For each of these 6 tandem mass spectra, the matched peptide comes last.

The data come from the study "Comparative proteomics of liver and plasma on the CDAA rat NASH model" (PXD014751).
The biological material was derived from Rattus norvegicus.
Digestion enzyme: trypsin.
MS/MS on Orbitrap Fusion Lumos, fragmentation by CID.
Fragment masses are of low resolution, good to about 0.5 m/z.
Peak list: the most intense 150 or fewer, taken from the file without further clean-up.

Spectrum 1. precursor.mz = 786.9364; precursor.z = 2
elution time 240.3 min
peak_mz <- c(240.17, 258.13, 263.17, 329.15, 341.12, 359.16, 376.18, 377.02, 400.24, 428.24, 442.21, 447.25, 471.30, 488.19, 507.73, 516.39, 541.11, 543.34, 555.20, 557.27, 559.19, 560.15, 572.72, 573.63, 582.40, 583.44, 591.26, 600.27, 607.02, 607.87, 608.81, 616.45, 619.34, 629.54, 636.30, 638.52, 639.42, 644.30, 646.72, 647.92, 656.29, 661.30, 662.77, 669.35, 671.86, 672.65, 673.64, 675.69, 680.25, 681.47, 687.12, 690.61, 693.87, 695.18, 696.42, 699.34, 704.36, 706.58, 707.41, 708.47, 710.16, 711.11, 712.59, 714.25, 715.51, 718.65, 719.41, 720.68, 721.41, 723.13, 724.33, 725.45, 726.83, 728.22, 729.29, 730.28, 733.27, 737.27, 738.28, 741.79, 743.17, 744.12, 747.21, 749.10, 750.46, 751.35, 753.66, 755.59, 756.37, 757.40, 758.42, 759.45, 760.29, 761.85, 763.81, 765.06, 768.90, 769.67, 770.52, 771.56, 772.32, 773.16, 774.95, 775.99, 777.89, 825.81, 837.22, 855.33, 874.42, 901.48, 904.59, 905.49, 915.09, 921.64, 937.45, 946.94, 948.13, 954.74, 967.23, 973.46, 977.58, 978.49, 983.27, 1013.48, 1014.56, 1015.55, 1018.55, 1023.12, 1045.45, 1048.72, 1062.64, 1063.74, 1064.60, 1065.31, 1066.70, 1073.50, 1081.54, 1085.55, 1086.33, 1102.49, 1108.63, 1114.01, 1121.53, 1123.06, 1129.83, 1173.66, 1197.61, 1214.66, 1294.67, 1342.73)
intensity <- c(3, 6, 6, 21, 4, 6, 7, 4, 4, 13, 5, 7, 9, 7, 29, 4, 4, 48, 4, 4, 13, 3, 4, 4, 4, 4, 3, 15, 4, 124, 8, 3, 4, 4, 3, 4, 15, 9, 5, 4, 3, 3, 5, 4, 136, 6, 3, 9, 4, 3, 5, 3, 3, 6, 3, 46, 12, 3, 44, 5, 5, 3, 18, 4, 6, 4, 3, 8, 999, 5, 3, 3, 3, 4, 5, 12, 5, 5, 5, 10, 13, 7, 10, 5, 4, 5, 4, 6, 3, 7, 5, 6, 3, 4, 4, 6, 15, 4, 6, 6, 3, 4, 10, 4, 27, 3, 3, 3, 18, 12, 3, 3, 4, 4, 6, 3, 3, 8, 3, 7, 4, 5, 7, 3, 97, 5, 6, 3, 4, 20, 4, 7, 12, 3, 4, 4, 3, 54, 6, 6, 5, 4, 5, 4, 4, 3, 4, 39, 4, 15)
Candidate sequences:
1) [TMT6plex]-GLAEVSDIAEQVL (prob. 0.90)
Theoretical neutral mass: 1571.8609 Da
Organism: Rattus norvegicus
Termini: one end was not made by the enzyme
Residues the ladder does not order: G1-V5, S6-I8, Q11-L13
Peak identities:
- 699.34: b5
- 777.89: parent-H2O^2+
- 1014.56: b8
- 1015.55: b8 isotope
- 1085.55: b9
- 1214.66: b10

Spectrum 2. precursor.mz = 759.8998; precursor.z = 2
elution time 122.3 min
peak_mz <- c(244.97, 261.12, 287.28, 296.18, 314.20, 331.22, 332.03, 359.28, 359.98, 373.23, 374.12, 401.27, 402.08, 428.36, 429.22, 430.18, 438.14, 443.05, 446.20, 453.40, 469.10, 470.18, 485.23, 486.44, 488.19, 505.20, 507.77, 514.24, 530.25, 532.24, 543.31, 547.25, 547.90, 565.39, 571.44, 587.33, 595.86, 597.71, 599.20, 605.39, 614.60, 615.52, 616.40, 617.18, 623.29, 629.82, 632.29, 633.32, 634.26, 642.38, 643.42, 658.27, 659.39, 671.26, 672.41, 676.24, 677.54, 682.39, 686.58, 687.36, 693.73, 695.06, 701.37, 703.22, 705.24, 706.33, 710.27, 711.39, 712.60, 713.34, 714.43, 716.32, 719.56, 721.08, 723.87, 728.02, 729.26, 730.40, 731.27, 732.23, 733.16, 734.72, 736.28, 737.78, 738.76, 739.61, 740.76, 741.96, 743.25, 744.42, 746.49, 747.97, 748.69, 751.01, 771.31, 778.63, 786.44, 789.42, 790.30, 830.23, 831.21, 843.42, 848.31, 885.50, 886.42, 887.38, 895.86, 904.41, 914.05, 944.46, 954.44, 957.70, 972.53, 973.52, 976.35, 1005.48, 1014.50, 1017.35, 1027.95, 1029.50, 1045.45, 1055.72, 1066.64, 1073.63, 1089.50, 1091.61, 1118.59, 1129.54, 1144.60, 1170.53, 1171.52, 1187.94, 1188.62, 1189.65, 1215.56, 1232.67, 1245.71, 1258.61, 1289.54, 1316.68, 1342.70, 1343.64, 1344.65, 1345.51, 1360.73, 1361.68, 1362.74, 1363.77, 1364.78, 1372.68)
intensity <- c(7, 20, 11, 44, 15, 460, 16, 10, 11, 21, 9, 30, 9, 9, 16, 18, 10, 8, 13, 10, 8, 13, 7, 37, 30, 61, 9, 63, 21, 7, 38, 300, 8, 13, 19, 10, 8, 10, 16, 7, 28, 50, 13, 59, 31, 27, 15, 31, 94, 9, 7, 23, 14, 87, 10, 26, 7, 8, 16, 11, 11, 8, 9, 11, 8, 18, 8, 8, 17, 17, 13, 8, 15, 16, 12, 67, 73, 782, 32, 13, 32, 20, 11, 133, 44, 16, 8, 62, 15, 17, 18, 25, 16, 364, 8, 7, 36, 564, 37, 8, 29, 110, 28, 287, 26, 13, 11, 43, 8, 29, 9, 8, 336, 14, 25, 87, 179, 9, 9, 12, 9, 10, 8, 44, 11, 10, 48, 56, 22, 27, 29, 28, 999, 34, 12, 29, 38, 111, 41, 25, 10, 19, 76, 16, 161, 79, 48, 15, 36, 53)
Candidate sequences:
1) [TMT6plex]-GNLTDLETN[Deamidated]GVR (prob. 0.99)
Theoretical neutral mass: 1517.7888 Da
Organism: Rattus norvegicus
Residues the ladder does not order: none
Peak identities:
- 331.22: y3
- 373.23: a2
- 401.27: b2
- 402.08: b2 isotope
- 486.44: a3
- 514.24: b3
- 530.25: y5-NH3
- 547.25: y5
- 615.52: b4
- 616.40: b4 isotope
- 658.27: y6-H2O
- 676.24: y6
- 730.40: b5
- 731.27: b5 isotope
- 751.01: parent-H2O^2+
- 789.42: y7
- 790.30: y7 isotope
- 843.42: b6
- 904.41: y8
- 972.53: b7
- 973.52: b7 isotope
- 1005.48: y9
- 1073.63: b8
- 1118.59: y10
- 1170.53: b9-H2O
- 1171.52: b9-NH3
- 1188.62: b9
- 1189.65: b9 isotope
- 1232.67: y11
- 1245.71: b10
- 1316.68: a11
- 1344.65: b11
- 1345.51: b11 isotope

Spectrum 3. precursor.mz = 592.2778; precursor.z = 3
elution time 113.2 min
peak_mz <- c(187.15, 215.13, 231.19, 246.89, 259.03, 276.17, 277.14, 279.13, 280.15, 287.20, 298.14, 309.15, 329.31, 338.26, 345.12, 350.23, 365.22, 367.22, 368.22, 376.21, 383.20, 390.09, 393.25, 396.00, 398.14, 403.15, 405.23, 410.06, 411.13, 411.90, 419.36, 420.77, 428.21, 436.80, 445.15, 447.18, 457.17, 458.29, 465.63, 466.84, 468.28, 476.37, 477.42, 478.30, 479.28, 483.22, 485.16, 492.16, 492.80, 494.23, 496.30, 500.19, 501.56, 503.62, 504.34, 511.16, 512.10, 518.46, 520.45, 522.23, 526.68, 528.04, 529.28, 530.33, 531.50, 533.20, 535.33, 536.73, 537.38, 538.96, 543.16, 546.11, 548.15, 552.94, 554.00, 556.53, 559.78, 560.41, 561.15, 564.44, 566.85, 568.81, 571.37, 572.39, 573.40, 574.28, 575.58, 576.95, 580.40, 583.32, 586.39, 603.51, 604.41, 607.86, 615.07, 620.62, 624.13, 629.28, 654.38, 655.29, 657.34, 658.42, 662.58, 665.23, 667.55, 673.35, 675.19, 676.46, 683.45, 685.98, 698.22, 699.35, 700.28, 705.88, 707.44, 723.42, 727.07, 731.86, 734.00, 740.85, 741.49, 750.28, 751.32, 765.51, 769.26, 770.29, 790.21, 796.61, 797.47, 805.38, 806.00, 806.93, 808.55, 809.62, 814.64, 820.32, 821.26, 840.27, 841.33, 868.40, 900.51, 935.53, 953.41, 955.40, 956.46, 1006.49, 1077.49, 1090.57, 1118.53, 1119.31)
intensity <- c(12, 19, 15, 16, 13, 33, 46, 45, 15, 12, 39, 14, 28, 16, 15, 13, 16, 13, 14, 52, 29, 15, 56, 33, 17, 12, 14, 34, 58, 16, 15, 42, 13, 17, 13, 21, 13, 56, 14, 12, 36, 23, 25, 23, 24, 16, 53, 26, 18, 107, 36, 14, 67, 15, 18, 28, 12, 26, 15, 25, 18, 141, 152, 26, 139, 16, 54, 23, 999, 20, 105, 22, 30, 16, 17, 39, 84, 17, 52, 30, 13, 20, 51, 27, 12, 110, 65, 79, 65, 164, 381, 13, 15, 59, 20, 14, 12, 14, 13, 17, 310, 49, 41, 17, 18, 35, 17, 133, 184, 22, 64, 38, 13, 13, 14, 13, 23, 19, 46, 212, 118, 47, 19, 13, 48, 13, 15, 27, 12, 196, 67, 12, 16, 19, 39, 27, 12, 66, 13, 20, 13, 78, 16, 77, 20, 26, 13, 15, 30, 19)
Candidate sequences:
1) [TMT6plex]-DLAQYDAAHHEEF (prob. 0.99)
Theoretical neutral mass: 1773.8161 Da
Organism: Rattus norvegicus
Termini: one end was not made by the enzyme
Residues the ladder does not order: D1-L2
Peak identities:
- 420.77: y7^2+
- 458.29: b2
- 494.23: b11^3+
- 529.28: b3
- 531.50: b12-H2O^3+ or b12-NH3^3+
- 537.38: b12^3+
- 543.16: y4-H2O
- 559.78: y9^2+
- 561.15: y4
- 586.39: parent-H2O^3+
- 607.86: b9^2+
- 657.34: b4
- 658.42: b4 isotope
- 676.46: b10^2+
- 698.22: y5
- 699.35: y5 isotope
- 740.85: b11^2+
- 769.26: y6
- 770.29: y6 isotope
- 805.38: b12^2+
- 820.32: b5
- 821.26: b5 isotope
- 840.27: y7
- 841.33: y7 isotope
- 935.53: b6
- 955.40: y8
- 956.46: y8 isotope
- 1006.49: b7
- 1118.53: y9

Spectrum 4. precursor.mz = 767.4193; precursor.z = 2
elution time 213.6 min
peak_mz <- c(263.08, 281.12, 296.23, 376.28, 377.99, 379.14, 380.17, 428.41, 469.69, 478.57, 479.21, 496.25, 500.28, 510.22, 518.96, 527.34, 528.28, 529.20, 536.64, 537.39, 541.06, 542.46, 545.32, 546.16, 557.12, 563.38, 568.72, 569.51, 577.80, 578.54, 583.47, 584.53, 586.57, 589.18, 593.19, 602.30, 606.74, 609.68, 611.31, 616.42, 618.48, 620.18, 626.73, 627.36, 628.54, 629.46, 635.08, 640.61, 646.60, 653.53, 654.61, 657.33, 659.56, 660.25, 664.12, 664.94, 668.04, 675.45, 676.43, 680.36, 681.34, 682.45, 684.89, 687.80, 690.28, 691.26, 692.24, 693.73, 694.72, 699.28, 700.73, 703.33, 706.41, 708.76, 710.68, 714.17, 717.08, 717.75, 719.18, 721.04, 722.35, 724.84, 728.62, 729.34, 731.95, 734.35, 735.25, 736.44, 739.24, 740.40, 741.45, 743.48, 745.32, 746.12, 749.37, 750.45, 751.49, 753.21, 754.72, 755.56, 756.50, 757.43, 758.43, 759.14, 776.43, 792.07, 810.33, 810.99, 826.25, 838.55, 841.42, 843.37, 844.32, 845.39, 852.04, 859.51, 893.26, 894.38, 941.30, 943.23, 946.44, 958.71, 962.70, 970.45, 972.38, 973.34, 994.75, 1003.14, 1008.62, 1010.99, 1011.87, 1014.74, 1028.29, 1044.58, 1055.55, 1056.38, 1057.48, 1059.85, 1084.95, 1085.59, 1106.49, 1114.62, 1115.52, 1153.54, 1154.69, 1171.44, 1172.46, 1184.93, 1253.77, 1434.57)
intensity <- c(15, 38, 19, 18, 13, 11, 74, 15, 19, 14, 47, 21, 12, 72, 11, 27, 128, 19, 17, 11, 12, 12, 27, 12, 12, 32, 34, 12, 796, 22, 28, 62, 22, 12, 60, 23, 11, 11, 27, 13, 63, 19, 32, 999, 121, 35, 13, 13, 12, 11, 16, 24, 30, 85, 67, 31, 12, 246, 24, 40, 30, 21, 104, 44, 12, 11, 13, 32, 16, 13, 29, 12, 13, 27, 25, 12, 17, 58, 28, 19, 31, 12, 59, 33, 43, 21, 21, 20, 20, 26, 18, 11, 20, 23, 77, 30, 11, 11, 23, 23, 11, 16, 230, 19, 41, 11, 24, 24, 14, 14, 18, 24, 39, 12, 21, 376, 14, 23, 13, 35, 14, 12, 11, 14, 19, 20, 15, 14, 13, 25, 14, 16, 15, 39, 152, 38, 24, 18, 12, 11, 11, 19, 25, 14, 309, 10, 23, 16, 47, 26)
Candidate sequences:
1) [TMT6plex]-VVNSETPVVVDF (prob. 0.99)
Theoretical neutral mass: 1532.8289 Da
Organism: Rattus norvegicus
Termini: one end was not made by the enzyme
Residues the ladder does not order: V1-E5, P7-V8, D11-F12
Peak identities:
- 281.12: y2
- 380.17: y3
- 479.21: y4
- 611.31: b4-H2O
- 657.33: y6-H2O
- 675.45: y6
- 676.43: y6 isotope
- 740.40: b5-H2O
- 776.43: y7
- 859.51: b6
- 1055.55: b8
- 1056.38: b8 isotope
- 1154.69: b9
- 1253.77: b10

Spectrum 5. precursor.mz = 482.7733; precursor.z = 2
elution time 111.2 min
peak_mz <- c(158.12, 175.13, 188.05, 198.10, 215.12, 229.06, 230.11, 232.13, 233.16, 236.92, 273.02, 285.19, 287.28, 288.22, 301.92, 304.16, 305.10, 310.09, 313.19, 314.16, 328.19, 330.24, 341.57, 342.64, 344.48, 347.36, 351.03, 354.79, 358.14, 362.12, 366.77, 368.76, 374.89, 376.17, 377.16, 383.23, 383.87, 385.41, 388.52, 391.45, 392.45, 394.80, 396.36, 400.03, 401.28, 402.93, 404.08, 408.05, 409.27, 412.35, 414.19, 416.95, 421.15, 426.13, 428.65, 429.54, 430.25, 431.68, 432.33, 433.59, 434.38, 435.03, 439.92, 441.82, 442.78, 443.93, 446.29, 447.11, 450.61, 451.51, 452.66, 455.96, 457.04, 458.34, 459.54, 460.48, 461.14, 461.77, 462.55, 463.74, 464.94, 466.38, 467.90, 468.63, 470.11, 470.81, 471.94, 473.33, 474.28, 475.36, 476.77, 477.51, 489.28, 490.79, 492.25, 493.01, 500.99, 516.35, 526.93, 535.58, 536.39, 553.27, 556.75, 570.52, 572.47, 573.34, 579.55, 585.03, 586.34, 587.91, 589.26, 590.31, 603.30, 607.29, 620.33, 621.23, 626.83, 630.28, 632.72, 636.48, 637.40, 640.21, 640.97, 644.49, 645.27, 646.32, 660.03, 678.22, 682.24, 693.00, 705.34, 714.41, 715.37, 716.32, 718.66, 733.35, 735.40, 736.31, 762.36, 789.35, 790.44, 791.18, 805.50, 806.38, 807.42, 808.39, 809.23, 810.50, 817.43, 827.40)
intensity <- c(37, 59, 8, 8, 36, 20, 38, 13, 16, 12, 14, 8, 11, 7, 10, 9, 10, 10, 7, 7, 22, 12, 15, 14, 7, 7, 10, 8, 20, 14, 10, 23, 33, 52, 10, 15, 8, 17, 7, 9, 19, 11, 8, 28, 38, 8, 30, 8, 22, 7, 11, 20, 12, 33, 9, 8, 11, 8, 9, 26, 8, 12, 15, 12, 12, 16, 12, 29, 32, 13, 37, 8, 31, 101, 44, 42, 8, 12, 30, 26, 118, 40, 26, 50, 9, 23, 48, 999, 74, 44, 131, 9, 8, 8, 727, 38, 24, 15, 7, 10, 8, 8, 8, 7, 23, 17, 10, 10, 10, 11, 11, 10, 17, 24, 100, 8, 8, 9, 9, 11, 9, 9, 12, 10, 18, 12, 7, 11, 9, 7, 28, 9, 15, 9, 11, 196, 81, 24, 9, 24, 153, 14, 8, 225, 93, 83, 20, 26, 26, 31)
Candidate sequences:
1) [TMT6plex]-GADFLGR (prob. 0.99)
Theoretical neutral mass: 963.5341 Da
Organism: Rattus norvegicus
Termini: one end was not made by the enzyme
Residues the ladder does not order: G1-A2
Peak identities:
- 158.12: y1-NH3
- 175.13: y1
- 215.12: y2-NH3
- 328.19: y3-NH3
- 473.33: b3
- 492.25: y4
- 607.29: y5
- 620.33: b4
- 621.23: b4 isotope
- 733.35: b5
- 790.44: b6

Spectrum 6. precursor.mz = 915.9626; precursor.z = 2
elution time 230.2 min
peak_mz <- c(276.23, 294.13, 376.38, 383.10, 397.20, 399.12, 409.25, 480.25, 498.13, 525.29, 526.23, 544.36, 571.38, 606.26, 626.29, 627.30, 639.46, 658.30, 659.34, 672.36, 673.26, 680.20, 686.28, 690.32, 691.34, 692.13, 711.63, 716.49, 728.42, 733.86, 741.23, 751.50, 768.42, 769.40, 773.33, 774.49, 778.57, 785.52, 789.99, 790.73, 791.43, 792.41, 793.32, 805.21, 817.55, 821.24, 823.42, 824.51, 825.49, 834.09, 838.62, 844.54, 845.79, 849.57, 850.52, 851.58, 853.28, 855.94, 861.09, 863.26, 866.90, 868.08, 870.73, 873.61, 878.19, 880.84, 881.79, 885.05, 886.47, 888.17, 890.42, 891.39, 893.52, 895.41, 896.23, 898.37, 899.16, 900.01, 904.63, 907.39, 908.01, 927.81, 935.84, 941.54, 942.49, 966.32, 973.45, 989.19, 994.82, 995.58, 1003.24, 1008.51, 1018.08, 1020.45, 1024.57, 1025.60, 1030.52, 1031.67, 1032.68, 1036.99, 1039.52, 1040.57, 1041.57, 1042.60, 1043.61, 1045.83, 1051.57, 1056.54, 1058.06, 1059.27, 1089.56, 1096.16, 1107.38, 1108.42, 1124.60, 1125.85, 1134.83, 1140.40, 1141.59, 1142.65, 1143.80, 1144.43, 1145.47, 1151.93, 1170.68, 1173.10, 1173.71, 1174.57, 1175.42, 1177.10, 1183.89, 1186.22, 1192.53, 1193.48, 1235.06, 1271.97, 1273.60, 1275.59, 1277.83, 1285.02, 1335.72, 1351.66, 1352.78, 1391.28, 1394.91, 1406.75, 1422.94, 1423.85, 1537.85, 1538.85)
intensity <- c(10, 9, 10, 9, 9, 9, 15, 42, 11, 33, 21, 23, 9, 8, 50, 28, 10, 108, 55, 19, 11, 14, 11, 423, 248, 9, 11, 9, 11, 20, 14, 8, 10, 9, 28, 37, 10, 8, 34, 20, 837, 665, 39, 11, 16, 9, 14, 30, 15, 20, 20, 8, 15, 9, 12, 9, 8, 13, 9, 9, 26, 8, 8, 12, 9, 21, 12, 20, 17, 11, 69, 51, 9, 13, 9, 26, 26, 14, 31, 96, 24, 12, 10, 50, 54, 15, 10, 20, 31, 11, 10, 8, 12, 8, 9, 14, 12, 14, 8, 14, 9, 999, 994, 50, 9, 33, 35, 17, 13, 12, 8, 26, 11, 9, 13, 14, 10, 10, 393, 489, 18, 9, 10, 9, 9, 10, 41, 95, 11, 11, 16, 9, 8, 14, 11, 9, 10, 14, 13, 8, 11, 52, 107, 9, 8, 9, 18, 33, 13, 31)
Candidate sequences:
1) [TMT6plex]-AENNPWVTPIADQF (prob. 0.99)
Theoretical neutral mass: 1829.9151 Da
Termini: one end was not made by the enzyme
Residues the ladder does not order: A1-N3, P5-W6, P9-I10, A11-F14
Peak identities:
- 480.25: y4
- 544.36: b3
- 658.30: b4
- 659.34: b4 isotope
- 690.32: y6
- 691.34: y6 isotope
- 773.33: y7-H2O
- 774.49: y7-NH3
- 791.43: y7
- 890.42: y8
- 891.39: y8 isotope
- 941.54: b6
- 1040.57: b7
- 1141.59: b8
- 1173.71: y10
- 1351.66: b10